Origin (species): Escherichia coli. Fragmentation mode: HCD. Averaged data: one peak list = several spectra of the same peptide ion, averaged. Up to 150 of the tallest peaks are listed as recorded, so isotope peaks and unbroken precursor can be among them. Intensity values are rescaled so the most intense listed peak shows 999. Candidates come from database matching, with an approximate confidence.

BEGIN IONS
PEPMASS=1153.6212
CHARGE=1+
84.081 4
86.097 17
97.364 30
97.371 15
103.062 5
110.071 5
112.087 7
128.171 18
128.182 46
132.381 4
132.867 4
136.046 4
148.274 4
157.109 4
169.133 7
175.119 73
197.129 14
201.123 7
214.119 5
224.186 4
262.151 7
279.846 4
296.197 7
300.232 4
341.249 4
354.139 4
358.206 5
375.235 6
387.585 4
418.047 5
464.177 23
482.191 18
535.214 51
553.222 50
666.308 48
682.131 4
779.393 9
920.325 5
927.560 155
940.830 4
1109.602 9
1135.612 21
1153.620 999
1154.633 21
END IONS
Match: Q(pyro)DGPTALILSR [0.99]
Elemental formula: C50H84N14O17
Share of listed intensity explained: 87%
Cleavages seen: 7 of 10
Source protein: Transketolase 1 (tktA, P27302)
Location: 510-520
Taxon: Escherichia coli
Stretches of unproven order: Q1-D2, G3-T5
Interpreted peaks:
y(1) +R 175.12
y(2) +S 262.15
y(3) +L 375.24
y(9) 927.56
b(5) 482.19
b(6) +A 553.22
b(7) +L 666.31
b(8) +I 779.39
y(1)-H2O 157.11
b(5)-H2O 464.18
b(6)-H2O 535.21
precursor-H2O 1135.61
precursor 1153.62
LS internal 201.12
imm L/I 86.10
imm R-NH3 112.09
precursor isotope 1154.63